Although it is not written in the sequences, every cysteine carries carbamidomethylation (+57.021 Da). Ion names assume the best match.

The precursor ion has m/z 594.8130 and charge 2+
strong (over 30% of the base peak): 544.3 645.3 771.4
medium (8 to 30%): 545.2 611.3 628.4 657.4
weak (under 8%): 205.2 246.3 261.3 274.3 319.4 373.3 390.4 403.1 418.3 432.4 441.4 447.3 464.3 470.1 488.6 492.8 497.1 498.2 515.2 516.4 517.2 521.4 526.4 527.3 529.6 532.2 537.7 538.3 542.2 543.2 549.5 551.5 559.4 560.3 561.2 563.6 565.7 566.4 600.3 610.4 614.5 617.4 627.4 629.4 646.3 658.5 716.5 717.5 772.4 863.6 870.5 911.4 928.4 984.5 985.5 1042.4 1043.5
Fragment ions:
418.3,b_4+
447.3,y_3+
492.8,y_8++
515.2,b_5-NH3+
516.4,b_5-NH3+ iso1
526.4,y_4-H2O+
527.3,y_4-NH3+
532.2,b_5+
544.3,y_4+
545.2,y_4+ iso1
566.4,y_9++
617.4,a_6+
627.4,b_6-H2O+
628.4,b_6-NH3+
629.4,b_6-NH3+ iso1
645.3,b_6+
646.3,b_6+ iso1
657.4,y_5+
658.5,y_5+ iso1
771.4,y_6+
772.4,y_6+ iso1
870.5,y_7+
928.4,b_8+
984.5,y_8+
985.5,y_8+ iso1
1042.4,b_9+
1043.5,b_9+ iso1
Putative peptide: GFNVNIPWNK
Confidence: confident
Mods: none
Calculated mass: 1187.6087 Da
Precursor error: +2.3 ppm
Intensity explained: 78%
Bonds covered: 9 of 9
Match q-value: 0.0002

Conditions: The material is from Drosophila melanogaster. Sample conditions: material: whole larvae; genotype: act-Gal4, Gal80ts > UAS-Ihog-RFP; treatment: RFP-Trap pull-down of Ihog-RFP; time: 18 h transgene expression; extract: RFP-Trap immunoprecipitate. The protease used was trypsin. The instrument in this experiment was LTQ Orbitrap Velos; ions were fragmented by CID. Low-resolution MS/MS; allow 0.5 m/z on fragment masses.